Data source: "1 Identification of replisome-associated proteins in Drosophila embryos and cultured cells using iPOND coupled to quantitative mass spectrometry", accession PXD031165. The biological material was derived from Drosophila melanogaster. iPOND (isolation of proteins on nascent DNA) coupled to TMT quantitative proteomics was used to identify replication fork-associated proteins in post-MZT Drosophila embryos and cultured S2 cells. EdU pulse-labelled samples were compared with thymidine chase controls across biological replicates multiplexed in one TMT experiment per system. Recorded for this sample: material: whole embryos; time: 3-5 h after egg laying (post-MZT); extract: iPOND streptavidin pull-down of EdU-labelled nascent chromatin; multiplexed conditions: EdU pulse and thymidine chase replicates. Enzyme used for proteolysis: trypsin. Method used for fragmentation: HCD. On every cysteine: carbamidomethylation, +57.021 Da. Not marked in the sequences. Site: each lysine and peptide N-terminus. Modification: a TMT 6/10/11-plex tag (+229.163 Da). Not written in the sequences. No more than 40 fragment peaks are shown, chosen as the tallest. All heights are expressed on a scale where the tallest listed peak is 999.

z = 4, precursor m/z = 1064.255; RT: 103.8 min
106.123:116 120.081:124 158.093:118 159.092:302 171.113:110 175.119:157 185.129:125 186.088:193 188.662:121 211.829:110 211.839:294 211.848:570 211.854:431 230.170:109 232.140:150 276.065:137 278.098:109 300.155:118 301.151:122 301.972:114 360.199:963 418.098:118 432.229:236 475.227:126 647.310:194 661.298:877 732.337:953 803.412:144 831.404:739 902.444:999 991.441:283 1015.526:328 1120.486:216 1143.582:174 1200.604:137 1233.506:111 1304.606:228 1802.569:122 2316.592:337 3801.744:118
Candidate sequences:
1) SDNDAVALQGIEFWSNVCDEEIDLAIESQEATDQGR (90%)
Modifications: only the fixed ones; Elemental formula: C176[13C]4H278N47[15N]O69S; Monoisotopic mass: 4252.9545 Da; Explained intensity: 76%; Protein's organism: Drosophila melanogaster; Stretches of unproven order: S1-D2, N3-D4, I11-L24, A25-I26, S28-E30, A31-T32
Fragment matches:
106.123 116 none
120.081 124 imm(F)
158.093 118 y1-NH3
159.092 302 imm(W)
171.113 110 int AV
175.119 157 y1
185.129 125 int AL
186.088 193 int QG
188.662 121 none
211.829 110 none
211.839 294 none
211.848 570 none
211.854 431 none
230.170 109 tag ion
232.140 150 y2
276.065 137 int CD
278.098 109 none
300.155 118 int GIE
301.151 122 int SNV
301.972 114 none
360.199 963 y3
418.098 118 none
432.229 236 b2
475.227 126 y4
647.310 194 y6
661.298 877 b4
732.337 953 b5
803.412 144 a6
831.404 739 b6
902.444 999 b7
991.441 283 y9
1015.526 328 b8
1120.486 216 y10
1143.582 174 b9
1200.604 137 b10
1233.506 111 none
1304.606 228 y12
1802.569 122 none
2316.592 337 none
3801.744 118 none